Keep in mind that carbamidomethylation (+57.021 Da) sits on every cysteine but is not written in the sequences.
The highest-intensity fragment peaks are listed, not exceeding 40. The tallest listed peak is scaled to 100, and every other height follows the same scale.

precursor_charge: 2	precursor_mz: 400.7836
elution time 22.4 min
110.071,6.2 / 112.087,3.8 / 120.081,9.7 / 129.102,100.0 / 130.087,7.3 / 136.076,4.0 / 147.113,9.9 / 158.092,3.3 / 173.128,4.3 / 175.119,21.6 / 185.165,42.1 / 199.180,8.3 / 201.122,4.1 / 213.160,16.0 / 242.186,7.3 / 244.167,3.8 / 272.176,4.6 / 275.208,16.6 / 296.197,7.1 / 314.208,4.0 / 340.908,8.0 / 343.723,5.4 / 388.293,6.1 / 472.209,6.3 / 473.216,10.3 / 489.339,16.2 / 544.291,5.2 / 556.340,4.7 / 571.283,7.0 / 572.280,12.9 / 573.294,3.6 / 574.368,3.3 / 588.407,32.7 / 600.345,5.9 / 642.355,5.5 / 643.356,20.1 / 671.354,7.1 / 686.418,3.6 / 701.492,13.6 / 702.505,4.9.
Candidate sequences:
1) VLVTIKK (99%)
Error: -0.6 ppm; Matched intensity: 58%; Precursor neutral mass: 799.553 Da
Peak labels: y1-18 at 129.102, y1-17 at 130.087, y1 at 147.113, a2 at 185.165, b2 at 213.160, y2 at 275.208, int. LVT-18 at 296.197, int. LVT at 314.208, y3 at 388.293, y4 at 489.339, y5 at 588.407, y6 at 701.492

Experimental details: The experiment used HCD for fragmentation. No biological sample was used; the peptides were synthesised.